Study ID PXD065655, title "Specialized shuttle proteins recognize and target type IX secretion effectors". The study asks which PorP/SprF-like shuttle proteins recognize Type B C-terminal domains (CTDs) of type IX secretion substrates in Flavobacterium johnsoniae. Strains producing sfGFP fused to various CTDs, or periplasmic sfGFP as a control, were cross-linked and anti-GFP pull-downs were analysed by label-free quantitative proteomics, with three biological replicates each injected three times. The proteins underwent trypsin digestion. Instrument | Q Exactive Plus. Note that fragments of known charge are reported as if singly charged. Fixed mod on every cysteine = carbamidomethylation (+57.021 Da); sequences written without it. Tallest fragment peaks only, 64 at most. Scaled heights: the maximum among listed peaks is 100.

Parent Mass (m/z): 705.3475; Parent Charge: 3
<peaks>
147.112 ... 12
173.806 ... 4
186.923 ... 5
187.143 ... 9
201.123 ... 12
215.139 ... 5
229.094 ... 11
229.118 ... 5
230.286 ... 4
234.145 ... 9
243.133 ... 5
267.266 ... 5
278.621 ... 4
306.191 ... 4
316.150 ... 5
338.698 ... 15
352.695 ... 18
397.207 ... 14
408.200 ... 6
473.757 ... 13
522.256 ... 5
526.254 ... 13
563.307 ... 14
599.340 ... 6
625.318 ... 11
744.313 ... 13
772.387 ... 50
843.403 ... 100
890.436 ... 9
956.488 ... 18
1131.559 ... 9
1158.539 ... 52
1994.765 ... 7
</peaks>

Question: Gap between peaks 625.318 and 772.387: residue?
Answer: The gap comes to 147.069. The residue that fits is phenylalanine (F), residue mass 147.068.

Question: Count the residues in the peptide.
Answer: Its length is 18 residues.

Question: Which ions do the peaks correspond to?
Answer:
147.112	y1 +K
234.145	y2 +S
397.207	y3 +Y
526.254	y4 +E
625.318	y5 +V
772.387	y6 +F
229.094	b2 +NN
744.313	b6
522.256	b9++ +VIS
1158.539	b10 +D
201.123	IS internal
229.118	EV internal
316.150	ISD internal

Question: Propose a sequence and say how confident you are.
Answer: {"NNEKEEVISDIAFVEYSK": "confident"}

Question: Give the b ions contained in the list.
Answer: b2, b6, b9 and b10.

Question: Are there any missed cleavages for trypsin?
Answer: 1, on the C-terminal side of K4.

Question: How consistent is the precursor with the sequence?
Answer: The m/z calculates to 705.3478, so the error is -0.4 ppm.